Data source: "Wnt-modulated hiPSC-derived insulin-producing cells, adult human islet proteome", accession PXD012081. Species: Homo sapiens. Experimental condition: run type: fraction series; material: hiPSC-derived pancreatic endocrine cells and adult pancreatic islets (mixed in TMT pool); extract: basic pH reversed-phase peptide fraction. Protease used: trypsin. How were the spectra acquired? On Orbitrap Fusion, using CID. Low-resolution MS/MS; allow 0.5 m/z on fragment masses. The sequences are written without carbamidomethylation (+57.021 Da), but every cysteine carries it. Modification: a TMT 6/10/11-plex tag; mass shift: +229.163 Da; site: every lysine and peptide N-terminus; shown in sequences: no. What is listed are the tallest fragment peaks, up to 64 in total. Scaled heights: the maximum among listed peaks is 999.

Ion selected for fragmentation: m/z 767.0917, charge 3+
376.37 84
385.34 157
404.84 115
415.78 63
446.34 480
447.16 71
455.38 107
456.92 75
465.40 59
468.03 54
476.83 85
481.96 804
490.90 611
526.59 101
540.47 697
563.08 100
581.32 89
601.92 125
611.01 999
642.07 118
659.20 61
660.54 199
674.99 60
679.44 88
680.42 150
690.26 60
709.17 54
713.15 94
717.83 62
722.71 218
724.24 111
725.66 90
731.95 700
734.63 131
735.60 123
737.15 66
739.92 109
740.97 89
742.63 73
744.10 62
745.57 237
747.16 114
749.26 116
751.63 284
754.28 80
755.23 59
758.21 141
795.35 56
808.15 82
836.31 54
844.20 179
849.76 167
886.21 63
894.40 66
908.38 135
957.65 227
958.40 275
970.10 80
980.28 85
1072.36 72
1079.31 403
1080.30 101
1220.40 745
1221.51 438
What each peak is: 1220.40 = y11 | 611.01 = y11^2+ | 660.54 = y12^2+ | 481.96 = b2 | 808.15 = b5 | 404.84 = b5^2+ | 455.38 = b6^2+ | 980.28 = b7 | 490.90 = b7^2+ | 1079.31 = b8 | 540.47 = b8^2+ | 844.20 = b14^2+ | 908.38 = b15^2+ | 724.24 = y6-NH3 | 836.31 = y7-H2O | 737.15 = y14-H2O^2+ | 563.08 = b3-H2O | 957.65 = b16^2+ or y18-H2O^2+ | 1080.30 = b8 isotope | 1221.51 = y11 isotope
Top hit: HDVVQTAVPDGPLQEVPLR - 99%
Calculated mass: 2298.2535 Da | Intensity explained: 53% | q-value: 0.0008 | Protein: Small subunit processome component 20 homolog (UTP20, O75691) | Residues: 704-722 | Neutral mass: 2298.253 Da | Order taken from the database: H1-D2, V3-Q5, P9-Q14, V16-R19